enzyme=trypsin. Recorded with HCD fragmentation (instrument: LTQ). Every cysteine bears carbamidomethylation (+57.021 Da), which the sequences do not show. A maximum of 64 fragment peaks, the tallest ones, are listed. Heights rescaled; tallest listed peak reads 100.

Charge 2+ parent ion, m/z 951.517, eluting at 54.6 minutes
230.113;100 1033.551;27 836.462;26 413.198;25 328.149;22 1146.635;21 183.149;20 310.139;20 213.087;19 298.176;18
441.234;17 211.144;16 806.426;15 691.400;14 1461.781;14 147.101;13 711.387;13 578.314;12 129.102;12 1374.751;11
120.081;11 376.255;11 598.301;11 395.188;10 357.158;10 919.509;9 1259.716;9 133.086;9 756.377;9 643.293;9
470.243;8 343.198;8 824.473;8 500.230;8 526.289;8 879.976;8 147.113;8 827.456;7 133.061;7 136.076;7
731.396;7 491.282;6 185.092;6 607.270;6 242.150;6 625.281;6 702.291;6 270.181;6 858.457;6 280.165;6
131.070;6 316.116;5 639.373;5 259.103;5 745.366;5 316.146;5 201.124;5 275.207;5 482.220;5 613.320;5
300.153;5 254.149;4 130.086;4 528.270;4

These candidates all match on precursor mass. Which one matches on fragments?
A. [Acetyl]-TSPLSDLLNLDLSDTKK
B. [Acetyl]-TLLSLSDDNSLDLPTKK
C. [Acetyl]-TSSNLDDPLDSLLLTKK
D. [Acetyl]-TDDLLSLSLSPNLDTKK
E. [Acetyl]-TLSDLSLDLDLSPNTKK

[Acetyl]-TSPLSDLLNLDLSDTKK, choice A.

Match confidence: 90%
Ion assignments: y1-H2O 129.102 | y1-NH3 130.086 | y1 147.113 | PL-CO internal 183.149 | SP internal 185.092 | LS internal 201.124 | PL internal 211.144 | b2-H2O 213.087 | y2 275.207 | SPL-H2O internal 280.165 | SPL internal 298.176 | a3 300.153 | b3-H2O 310.139 | b3 328.149 | y3 376.255 | b4 441.234 | y4 491.282 | PLSDL internal 526.289 | b5 528.270 | y5 578.314 | b6-H2O 625.281 | PLSDLL internal 639.373 | b6 643.293 | y6 691.400 | y13²⁺ 731.396 | b7 756.377 | y7 806.426 | y15-H2O²⁺ 827.456 | y15²⁺ 836.462 | y16²⁺ 879.976 | y8 919.509 | y9 1033.551 | y10 1146.635 | y11 1259.716 | y12 1374.751 | y13 1461.781